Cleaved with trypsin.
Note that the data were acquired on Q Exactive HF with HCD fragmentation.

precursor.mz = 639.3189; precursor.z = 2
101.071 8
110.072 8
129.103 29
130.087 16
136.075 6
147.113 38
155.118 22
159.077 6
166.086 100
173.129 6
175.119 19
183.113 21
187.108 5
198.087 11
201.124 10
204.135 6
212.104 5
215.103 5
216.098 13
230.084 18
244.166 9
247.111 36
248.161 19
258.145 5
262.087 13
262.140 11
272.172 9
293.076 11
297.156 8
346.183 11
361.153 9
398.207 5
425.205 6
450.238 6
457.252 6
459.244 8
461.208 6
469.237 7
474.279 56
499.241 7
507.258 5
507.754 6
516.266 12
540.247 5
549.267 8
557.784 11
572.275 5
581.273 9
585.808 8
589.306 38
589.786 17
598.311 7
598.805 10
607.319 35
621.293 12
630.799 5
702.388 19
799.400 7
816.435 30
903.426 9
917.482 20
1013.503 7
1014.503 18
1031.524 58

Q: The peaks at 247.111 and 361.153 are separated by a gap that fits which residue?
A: The peaks are 114.042 apart, matching asparagine (N) with residue mass 114.043.

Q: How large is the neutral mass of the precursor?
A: The expression (m/z − 1.00728) × 2 evaluates to 1276.623 Da.

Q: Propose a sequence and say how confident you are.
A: VM(ox)NTNIDGNRK
Confidence: 99%

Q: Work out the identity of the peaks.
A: y(1) 147.11; y(4) 474.28; y(5) 589.31; y(6) 702.39; y(7) 816.44; y(8) 917.48; y(8)++ 459.24; y(9) 1031.52; y(9)++ 516.27; y(10)++ 589.79; b(2) 247.11; b(3) 361.15; y(1)-H2O 129.10; y(1)-NH3 130.09; y(4)-NH3 457.25; y(5)-NH3 572.28; y(7)-NH3 799.40; y(8)-H2O++ 450.24; y(9)-NH3 1014.50; y(9)-H2O++ 507.26; y(9)-NH3++ 507.75; y(10)-CH4SO++ 557.78; y(10)-NH3++ 581.27; b(2)-CH4SO 183.11; b(3)-CH4SO 297.16; prec-CH4SO++ 607.32; prec-NH3++ 630.80; int(NT-H2O) 198.09; int(NT) 216.10; int(M(ox)N) 262.09

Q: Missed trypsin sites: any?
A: Count: 1. Location: after R10.

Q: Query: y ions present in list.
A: y1, y4, y5, y6, y7, y8, y9 and y10.

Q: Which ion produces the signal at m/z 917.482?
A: The peak at m/z 917.482 comes from y(8), that is, the last 8 residues (TNIDGNRK), charge 1+.